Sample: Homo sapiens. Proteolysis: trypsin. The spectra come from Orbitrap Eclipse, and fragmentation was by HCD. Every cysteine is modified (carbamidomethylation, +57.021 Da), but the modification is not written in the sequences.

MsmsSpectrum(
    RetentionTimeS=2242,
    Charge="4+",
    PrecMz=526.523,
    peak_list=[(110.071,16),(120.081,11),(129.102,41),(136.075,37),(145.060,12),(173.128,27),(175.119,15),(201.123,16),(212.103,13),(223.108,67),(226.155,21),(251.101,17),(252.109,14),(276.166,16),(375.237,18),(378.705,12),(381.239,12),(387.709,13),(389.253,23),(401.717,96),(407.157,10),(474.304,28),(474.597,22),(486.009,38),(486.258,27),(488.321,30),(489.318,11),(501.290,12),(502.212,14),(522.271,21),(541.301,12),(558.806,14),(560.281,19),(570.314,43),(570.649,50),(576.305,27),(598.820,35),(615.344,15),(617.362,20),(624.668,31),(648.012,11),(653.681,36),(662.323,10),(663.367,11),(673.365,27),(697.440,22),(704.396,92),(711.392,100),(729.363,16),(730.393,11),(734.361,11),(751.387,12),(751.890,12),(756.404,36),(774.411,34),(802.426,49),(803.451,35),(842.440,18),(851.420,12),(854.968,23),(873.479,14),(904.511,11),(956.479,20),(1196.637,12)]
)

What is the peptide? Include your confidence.
GSSYSSIPKFSSDASKVVTR
Chance of being right: 0.99

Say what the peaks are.
y13²⁺ = 711.392 | y16³⁺ M+1 = 570.649 | y16³⁺ = 570.314 | Y immonium = 136.075 | y18³⁺ = 653.681 | y11²⁺ = 598.820 | y17³⁺ = 624.668 | y4 = 474.304 | y16²⁺ = 854.968 | y13³⁺ = 474.597 | prec-NH3⁴⁺ = 522.271 | b19-NH3²⁺ = 956.479 | y3 = 375.237 | y2 = 276.166 | y1 = 175.119 | b2 = 145.060 | y11 = 1196.637 | y15³⁺ = 541.301 | F immonium = 120.081

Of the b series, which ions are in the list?
b2.